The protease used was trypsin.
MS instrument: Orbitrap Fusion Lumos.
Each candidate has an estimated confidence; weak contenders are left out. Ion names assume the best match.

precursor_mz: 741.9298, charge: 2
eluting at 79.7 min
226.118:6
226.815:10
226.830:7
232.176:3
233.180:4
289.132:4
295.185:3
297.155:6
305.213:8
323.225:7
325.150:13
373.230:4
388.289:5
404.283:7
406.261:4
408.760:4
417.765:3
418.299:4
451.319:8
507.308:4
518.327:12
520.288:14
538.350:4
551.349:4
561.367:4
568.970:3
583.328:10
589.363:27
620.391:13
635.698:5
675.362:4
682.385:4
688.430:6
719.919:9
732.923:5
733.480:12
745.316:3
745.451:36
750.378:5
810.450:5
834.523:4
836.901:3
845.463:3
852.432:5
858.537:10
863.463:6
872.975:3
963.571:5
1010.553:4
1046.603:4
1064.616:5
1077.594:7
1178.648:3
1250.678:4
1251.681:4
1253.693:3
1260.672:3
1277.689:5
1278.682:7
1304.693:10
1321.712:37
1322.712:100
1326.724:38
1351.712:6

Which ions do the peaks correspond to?
y2-NH3 = 289.132, cleaved tag = 305.213, b1 = 406.261, b2 = 507.308, y4 = 520.288, b3 = 620.391, parent-H2O²⁺ = 732.923, b4 = 733.480, y6 = 750.378, b5 = 834.523, y7 = 863.463, b6 = 963.571, b7-H2O = 1046.603, b7 = 1064.616, y9 = 1077.594

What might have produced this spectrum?
- (tmtpro)-TTLLTETLMR | very strong